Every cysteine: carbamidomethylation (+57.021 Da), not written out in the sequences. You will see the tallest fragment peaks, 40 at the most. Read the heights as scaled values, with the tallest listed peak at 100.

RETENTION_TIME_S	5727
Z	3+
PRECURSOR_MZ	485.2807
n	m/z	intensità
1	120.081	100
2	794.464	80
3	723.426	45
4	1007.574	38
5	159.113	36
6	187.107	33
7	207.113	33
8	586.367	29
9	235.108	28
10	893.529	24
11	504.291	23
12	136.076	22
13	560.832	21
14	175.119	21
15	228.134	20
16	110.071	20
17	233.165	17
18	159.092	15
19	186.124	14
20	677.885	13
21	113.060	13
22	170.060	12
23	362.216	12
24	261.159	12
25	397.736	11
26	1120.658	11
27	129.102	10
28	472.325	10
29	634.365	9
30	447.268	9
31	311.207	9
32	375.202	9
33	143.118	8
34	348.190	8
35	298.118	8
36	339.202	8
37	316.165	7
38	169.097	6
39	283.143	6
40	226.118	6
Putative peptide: VSFLNVAHNAILR
Assignment confidence: confident, 99%
Elemental formula: C66H108N20O17
Monoisotopic mass: 1452.8201 Da
Bonds covered: 10 of 12
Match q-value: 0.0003
Species: Bos taurus
Peptide ends: one end was not made by the enzyme
Annotated peaks: 110.07: imm. H; 120.08: imm. F; 159.11: a2; 169.10: b2-H2O; 175.12: y1; 187.11: b2; 207.11: internal SF-CO; 228.13: internal LN; 233.17: internal FL-CO; 235.11: internal SF; 261.16: internal FL; 316.17: b3-H2O; 348.19: internal SFL; 362.22: y6++; 375.20: internal FLN; 397.74: y7++; 472.33: y4; 504.29: y9++; 560.83: y10++; 586.37: y5; 634.37: y11++; 677.89: y12++; 723.43: y6; 794.46: y7; 893.53: y8; 1007.57: y9; 1120.66: y10

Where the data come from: The analysed material came from Bos taurus. Recorded for this sample: material: rod outer segment membranes. The sample was digested using trypsin. Spectra were recorded on Orbitrap Exploris 480 using HCD fragmentation.